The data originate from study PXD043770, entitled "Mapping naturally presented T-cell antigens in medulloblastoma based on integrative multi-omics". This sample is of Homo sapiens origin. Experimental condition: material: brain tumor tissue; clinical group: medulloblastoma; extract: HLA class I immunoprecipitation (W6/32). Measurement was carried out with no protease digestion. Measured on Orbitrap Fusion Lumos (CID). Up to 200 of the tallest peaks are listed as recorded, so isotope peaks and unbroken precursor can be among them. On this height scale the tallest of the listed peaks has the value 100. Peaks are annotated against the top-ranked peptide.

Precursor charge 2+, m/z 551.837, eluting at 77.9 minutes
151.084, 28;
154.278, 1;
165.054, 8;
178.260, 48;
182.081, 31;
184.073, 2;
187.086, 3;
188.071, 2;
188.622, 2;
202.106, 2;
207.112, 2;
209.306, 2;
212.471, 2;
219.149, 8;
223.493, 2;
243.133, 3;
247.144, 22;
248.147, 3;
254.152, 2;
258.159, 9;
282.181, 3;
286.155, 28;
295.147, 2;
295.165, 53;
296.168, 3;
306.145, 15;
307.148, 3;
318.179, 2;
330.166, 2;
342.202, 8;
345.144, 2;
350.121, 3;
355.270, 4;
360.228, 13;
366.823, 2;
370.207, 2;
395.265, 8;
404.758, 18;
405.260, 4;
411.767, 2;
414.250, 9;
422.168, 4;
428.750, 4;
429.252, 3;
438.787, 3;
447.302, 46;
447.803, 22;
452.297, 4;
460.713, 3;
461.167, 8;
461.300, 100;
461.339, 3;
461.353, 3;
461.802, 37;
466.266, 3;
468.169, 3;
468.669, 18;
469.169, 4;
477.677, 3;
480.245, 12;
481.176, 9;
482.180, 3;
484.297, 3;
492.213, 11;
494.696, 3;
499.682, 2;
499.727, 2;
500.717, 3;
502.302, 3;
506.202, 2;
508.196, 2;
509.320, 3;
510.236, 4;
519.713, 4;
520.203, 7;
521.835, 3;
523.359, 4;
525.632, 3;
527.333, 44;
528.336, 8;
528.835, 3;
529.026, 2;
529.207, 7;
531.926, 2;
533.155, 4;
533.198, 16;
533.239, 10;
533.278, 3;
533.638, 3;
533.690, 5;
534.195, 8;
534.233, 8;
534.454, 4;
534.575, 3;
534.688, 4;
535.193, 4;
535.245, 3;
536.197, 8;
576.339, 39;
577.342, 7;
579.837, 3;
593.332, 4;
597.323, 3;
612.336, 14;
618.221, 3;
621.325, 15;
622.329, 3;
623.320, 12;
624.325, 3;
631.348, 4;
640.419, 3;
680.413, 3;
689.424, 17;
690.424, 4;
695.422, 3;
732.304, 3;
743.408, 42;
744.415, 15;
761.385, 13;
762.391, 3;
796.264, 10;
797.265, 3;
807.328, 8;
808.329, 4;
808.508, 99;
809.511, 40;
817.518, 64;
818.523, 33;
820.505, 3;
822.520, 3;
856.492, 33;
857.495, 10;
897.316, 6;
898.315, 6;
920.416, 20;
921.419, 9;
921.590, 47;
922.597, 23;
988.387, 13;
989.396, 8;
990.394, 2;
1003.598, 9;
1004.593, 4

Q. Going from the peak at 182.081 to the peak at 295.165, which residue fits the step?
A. A difference of 113.084 is observed; it matches leucine or isoleucine (L/I), residue mass 113.084.

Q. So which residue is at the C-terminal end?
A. Tyrosine (Y)

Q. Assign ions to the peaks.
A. 182.081 y1 +Y, 295.165 y2 +L, 576.339 y5 +PAI, 689.424 y6 +I, 817.518 y7 +K, 1003.598 y8 +W, 502.302 y8 2+, 286.155 b2 +VW, 414.250 b3 +K, 527.333 b4 +I, 695.422 b6 +PA, 808.508 b7 +I, 404.758 b7 2+, 921.590 b8 +L, 461.300 b8 2+, 509.320 b4-H2O, 452.297 b8-H2O 2+, 258.159 a2, 282.181 IPA internal, 395.265 IPAI internal, 296.168 y2 M+1, 405.260 b7 2+ M+1, 461.802 b8 2+ M+1, 528.336 b4 M+1, 577.342 y5 M+1, 690.424 y6 M+1, 809.511 b7 M+1, 818.523 y7 M+1, 922.597 b8 M+1, 1004.593 y8 M+1

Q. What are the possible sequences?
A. VWKIPAILY
Estimated confidence: secure

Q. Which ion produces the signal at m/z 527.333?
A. The identity of the m/z 527.333 peak is b4: the first 4 residues (VWKI), charge 1+.